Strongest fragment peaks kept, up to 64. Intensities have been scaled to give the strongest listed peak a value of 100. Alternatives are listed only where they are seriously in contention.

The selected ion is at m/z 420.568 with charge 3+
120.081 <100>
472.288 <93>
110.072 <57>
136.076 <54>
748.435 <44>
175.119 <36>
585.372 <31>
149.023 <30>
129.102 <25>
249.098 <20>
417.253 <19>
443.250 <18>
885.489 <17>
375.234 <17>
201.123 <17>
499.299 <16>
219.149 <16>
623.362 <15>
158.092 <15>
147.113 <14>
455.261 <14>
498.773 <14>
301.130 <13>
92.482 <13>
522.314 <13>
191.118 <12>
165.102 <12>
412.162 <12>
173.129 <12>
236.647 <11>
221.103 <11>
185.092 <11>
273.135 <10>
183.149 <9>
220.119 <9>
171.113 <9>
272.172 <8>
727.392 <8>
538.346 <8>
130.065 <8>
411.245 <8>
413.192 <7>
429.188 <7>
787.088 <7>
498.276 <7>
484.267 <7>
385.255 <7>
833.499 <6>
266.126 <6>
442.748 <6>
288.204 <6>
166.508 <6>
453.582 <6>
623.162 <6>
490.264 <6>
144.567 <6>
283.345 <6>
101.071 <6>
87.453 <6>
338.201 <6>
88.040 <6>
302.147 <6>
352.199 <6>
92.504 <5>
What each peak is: y1 +R at 175.119, y2 +I at 288.204, y3 +S at 375.234, y4 +P at 472.288, y4(2+) at 236.647, y5 +L at 585.372, y6 +Y at 748.435, y7 +H at 885.489, y7(2+) at 443.250, y1-17 at 158.092, y4-17 at 455.261, y8-18(2+) at 498.276, a2 at 219.149, int. SI-28 at 173.129, int. PS at 185.092, int. SI at 201.123, int. QH at 266.126, int. HY-28 at 273.135, int. HY at 301.130, int. FQH at 413.192, int. QHY at 429.188, imm(Q) at 101.071, imm(H) at 110.072, imm(F) at 120.081, imm(Y) at 136.076
Top candidate: VFQHYLPSIR
Certainty: very strong, 99%
Alternative assignments: none
Modifications: none
Theoretical neutral mass: 1258.6822 Da
Explained intensity: 61%
Organism: Dicentrarchus labrax
Precursor neutral mass: 1258.682 Da
Order not shown by the fragments: V1-Q3

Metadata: Biological source: Dicentrarchus labrax. Experimental condition: material: liver; time: 85 days of feeding. enzyme=trypsin. The peptides were measured on Q Exactive.